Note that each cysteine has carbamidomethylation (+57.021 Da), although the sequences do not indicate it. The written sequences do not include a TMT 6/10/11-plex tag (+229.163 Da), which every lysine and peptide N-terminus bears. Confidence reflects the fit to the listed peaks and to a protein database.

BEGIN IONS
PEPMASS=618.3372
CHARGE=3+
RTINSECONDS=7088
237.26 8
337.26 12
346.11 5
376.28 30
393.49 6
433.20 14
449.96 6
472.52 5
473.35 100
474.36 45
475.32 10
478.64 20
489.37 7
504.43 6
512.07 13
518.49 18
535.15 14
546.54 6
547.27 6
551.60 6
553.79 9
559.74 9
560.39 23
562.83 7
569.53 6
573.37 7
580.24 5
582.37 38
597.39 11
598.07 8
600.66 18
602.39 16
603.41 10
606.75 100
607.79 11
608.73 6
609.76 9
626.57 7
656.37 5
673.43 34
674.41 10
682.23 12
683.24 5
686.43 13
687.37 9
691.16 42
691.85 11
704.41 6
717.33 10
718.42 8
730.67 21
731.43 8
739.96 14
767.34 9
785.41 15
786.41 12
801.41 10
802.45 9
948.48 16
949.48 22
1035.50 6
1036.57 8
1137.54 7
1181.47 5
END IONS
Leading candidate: TEIIDFSTDEPK, 99%
Modifications: only the fixed ones
Formula: C77[13C]8H135N15[15N]2O28
Precursor error: +1.4 ppm
Share of listed intensity explained: 29%
Bonds covered: 9 of 11
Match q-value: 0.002
Neutral mass: 1851.990 Da
Residues whose order the peaks leave open: T1-I3
Identified fragments:
376.28  y1
473.35  y2
237.26  y2^2
602.39  y3
717.33  y4
573.37  b3
686.43  b4
801.41  b5
948.48  b6
518.49  b7^2
626.57  b9^2
691.16  b10^2

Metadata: Sample species: Homo sapiens. Recorded for this sample: run type: fraction series; strain: Jurkat; material: cells; health: T-cell acute lymphoblastic leukemia cell line; time: 4 hours; tmt channels: vehicle (DMSO) x3, ALV1 1 µM, ALV2 1 µM; fraction: 5. enzyme=trypsin. Measured on Orbitrap Fusion Lumos (CID). The fragment scans are low resolution (about ±0.5 m/z).